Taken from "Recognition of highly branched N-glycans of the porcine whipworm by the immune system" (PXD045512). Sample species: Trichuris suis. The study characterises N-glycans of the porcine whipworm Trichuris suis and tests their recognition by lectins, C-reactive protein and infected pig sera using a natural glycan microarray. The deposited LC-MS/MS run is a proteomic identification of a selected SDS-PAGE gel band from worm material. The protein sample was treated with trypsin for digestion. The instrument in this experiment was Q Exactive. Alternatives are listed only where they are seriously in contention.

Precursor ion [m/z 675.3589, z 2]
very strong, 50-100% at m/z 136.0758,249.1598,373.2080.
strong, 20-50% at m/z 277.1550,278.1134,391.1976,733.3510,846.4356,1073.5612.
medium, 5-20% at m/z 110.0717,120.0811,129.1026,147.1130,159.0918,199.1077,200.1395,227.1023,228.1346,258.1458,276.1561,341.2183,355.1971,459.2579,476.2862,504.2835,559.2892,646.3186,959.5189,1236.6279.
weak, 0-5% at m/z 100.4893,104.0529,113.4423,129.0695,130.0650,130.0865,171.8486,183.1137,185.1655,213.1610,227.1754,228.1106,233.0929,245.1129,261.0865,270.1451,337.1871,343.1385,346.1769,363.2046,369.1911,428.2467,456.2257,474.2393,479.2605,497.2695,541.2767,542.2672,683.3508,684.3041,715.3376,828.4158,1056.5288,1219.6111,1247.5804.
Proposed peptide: IYNILSSWPEK
Confidence in the match: 0.99
PTMs: none | Formula: C64H96N14O18 | Calculated mass: 1348.7027 Da | Precursor error: +0.4 ppm | Backbone bonds with an ion: 10 of 10 | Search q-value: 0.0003 | Observed mass: 1348.703 Da | Order taken from the database: none
Peak assignments:
mz,ion
373.2080,y3
136.0758,imm Y
249.1598,a2
846.4356,y7
391.1976,b3
733.3510,y6
277.1550,b2
1073.5612,y9
278.1134,int YN
200.1395,int NI-CO
227.1023,int PE
559.2892,y4
959.5189,y8
228.1346,int NI
147.1130,y1
646.3186,y5
159.0918,imm W
129.1026,y1-H2O
341.2183,int NIL
276.1561,y2
355.1971,y3-H2O
1236.6279,y10
476.2862,a4
258.1458,y2-H2O
199.1077,int PE-CO
504.2835,b4
130.0865,y1-NH3
1056.5288,y9-NH3
227.1754,int IL
363.2046,a3
715.3376,y6-H2O
541.2767,y4-H2O